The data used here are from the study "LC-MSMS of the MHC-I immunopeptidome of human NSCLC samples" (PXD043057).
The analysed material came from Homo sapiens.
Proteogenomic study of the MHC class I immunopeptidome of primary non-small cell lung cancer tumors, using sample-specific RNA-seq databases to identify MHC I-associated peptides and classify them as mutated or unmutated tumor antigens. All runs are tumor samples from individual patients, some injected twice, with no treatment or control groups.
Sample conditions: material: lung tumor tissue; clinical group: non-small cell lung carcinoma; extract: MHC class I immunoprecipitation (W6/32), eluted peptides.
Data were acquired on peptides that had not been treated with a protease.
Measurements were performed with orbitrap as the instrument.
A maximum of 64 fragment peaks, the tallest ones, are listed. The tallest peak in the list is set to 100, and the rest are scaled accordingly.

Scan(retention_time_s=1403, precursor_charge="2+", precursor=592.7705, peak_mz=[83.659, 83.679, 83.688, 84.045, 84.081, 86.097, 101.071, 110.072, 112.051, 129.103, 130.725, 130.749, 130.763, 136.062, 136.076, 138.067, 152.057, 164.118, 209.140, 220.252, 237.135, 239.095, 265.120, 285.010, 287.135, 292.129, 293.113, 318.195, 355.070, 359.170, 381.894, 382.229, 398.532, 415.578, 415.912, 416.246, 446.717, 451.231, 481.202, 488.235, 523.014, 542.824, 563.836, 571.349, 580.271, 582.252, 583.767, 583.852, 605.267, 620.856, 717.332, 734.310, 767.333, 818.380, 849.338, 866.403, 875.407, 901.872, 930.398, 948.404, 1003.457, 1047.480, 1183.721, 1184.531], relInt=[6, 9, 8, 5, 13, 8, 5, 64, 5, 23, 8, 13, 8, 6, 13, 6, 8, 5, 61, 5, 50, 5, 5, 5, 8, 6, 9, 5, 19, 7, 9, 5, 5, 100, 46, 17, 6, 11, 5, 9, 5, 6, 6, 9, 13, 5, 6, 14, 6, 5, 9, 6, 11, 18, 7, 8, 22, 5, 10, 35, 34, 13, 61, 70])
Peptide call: HVVDEHTGQY (confident, 99%)
Modified residues: none | Chemical formula: C51H73N15O18 | Mass error: +0.5 ppm | Intensity explained: 50% | Backbone bonds with an ion: 9 of 9 | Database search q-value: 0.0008 | Residues whose order the peaks leave open: none
Fragment ions: imm E-H2O = 84.045 | imm Q = 101.071 | imm H = 110.072 | imm Y = 136.076 | a2 = 209.140 | b2 = 237.135 | internal TGQ = 287.135 | y2-H2O = 292.129 | y2-NH3 = 293.113 | b3-H2O = 318.195 | b6²⁺ = 359.170 | b4 = 451.231 | internal VDEH = 481.202 | b5 = 580.271 | p-H2O²⁺ = 583.767 | y5 = 605.267 | b6 = 717.332 | y6 = 734.310 | b7 = 818.380 | y7 = 849.338 | b8 = 875.407 | y8-H2O = 930.398 | y8 = 948.404 | b9 = 1003.457 | y9 = 1047.480 | p = 1184.531